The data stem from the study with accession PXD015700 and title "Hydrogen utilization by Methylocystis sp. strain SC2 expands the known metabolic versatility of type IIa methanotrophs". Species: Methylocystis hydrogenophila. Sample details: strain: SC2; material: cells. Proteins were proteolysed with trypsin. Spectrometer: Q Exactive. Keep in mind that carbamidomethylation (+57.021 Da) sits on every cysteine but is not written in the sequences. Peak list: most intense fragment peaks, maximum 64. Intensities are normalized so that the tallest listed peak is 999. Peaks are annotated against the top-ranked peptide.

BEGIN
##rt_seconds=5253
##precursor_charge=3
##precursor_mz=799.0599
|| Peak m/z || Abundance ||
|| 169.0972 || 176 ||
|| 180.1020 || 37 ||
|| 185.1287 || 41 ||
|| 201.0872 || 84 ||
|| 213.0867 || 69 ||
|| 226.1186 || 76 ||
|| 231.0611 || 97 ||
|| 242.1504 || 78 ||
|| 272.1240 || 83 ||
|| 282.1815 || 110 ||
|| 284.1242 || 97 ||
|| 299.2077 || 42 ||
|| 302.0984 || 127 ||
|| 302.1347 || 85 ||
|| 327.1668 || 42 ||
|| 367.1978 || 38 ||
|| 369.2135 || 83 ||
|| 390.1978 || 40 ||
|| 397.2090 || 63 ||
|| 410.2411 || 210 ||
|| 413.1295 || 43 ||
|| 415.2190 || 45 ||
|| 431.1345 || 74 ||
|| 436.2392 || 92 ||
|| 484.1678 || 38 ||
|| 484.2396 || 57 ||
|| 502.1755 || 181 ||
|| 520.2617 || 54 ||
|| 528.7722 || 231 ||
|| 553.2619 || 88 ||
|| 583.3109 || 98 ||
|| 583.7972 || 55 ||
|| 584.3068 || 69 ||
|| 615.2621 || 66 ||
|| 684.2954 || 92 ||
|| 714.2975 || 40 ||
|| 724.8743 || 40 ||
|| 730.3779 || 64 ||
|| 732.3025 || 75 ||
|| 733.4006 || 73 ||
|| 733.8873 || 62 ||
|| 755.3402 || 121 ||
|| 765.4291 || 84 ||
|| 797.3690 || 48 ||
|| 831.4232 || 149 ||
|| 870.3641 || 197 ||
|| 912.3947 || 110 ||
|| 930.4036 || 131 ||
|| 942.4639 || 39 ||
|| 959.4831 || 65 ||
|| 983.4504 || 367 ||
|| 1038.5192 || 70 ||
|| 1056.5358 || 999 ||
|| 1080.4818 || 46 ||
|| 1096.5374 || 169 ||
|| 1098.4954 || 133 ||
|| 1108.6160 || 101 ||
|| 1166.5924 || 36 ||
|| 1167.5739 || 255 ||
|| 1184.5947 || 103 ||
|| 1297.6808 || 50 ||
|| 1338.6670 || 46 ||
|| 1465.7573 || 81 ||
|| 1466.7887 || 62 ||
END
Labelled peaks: 436.24 (y4), 583.31 (y5), 730.38 (y6), 831.42 (y7), 959.48 (y8), 1056.54 (y9), 528.77 (y9++), 1184.59 (y10), 1297.68 (y11), 1465.76 (y13), 302.13 (b3), 415.22 (b4), 732.30 (b7), 930.40 (b9), 1098.50 (b11), 942.46 (y8-NH3), 1038.52 (y9-H2O), 520.26 (y9-NH3++), 1166.59 (y10-H2O), 1167.57 (y10-NH3), 583.80 (y10-H2O++), 724.87 (y13-NH3++), 213.09 (b2-H2O), 284.12 (b3-H2O), 397.21 (b4-H2O), 484.24 (b5-H2O), 714.30 (b7-H2O), 912.39 (b9-H2O), 1080.48 (b11-H2O), 169.10 (internal-PA), 185.13 (internal-AL), 226.12 (internal-QP), 231.06 (internal-DD), 242.15 (internal-LQ), 282.18 (internal-PAL), 327.17 (internal-PQT), 367.20 (internal-PTPA), 410.24 (internal-PALQ)
Potential peptides:
* ETALSDDPTPALQPQTFFTTSK	0.99
Modifications: none | Elemental formula: C106H163N25O38 | Calculated mass: 2394.1591 Da | Bonds covered: 12 of 21 | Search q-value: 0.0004 | Neutral mass: 2394.158 Da | Stretches of unproven order: E1-A3, S5-D7, P8-T9, P10-A11, T19-K22